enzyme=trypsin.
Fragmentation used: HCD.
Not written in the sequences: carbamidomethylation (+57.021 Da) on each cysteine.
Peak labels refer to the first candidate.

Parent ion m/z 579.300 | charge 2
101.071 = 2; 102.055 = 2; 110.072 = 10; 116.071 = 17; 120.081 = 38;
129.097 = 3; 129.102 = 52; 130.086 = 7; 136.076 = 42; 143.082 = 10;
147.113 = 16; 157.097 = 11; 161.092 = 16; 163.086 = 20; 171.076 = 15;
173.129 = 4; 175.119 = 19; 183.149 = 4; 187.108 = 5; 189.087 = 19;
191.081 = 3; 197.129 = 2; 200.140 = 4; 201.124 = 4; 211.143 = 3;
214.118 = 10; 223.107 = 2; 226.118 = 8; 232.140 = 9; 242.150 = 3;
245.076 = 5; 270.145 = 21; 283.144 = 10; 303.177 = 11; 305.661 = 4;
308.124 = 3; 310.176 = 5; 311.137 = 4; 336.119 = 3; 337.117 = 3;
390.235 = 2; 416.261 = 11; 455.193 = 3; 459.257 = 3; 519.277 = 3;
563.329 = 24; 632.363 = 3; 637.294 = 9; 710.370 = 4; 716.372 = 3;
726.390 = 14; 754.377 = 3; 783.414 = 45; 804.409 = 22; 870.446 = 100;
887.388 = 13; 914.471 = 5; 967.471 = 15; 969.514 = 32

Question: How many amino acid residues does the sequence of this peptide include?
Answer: Its length is 11 residues.

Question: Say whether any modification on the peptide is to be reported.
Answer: No, there is none to report.

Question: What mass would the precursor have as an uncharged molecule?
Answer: 1156.585 Da. Working: subtract the proton mass 1.00728 from the m/z, then multiply by 2.

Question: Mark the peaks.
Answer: 120.081 -> F immonium, 136.076 -> Y immonium, 161.092 -> a(2), 171.076 -> b(2)-H2O, 173.129 -> int TV-CO, 175.119 -> y(1), 187.108 -> int VS, 189.087 -> b(2), 201.124 -> int TV, 232.140 -> y(2), 242.150 -> int LAG, 270.145 -> b(3)-H2O, 283.144 -> int YF-CO, 303.177 -> y(3), 308.124 -> int SGY, 311.137 -> int YF, 416.261 -> y(4), 455.193 -> int SGYF, 563.329 -> y(5), 726.390 -> y(6), 783.414 -> y(7), 870.446 -> y(8), 969.514 -> y(9)

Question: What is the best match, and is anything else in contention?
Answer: STVSGYFLAGR
Posterior probability: 99%

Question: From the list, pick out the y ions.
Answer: y1, y2, y3, y4, y5, y6, y7, y8 and y9.